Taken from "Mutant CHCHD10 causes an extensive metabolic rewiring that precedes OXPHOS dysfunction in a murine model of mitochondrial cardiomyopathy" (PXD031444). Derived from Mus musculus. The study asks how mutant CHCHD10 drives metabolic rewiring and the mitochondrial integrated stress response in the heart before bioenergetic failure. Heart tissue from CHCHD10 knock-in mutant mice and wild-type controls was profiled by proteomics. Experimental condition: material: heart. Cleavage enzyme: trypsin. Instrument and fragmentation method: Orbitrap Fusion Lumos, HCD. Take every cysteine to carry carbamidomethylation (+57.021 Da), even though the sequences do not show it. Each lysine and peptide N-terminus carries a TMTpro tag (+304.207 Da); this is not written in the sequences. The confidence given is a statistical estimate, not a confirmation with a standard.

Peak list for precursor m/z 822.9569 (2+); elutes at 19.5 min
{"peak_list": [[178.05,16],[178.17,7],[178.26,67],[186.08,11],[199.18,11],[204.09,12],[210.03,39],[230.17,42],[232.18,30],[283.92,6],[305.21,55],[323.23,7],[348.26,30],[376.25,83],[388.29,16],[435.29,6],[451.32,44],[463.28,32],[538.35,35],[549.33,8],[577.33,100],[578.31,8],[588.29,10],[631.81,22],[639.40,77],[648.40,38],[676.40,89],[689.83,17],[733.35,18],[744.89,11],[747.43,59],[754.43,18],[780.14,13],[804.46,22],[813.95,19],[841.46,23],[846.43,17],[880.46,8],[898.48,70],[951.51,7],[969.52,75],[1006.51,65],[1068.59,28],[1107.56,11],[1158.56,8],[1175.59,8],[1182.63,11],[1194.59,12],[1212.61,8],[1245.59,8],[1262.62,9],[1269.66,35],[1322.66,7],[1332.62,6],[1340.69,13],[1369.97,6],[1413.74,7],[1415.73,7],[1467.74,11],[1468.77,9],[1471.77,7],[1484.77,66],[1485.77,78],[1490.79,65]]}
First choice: ASNVAGSDTSK - firm, 99%
Modifications: only the fixed ones
Elemental formula: C56[13C]14H119N15[15N]4O25
Protein match: Titin (Ttn, A2ASS6)
Observed mass: 1643.899 Da
Peak labels:
  577.33 b3
  676.40 b4
  376.25 b1
  639.40 y3
  969.52 y7
  898.48 y6
  1006.51 b8
  747.43 b5
  305.21 intact tag
  451.32 y1
  648.40 a4
  1269.66 y10
  538.35 y2
  463.28 b2
  348.26 a1
  1068.59 y8
  841.46 y5
  804.46 b6
  813.95 precursor-H2O++
  754.43 y4
  1194.59 b10
  1107.56 b9
  1182.63 y9
  549.33 a3
  880.46 y6-H2O
  951.51 y7-H2O
  435.29 a2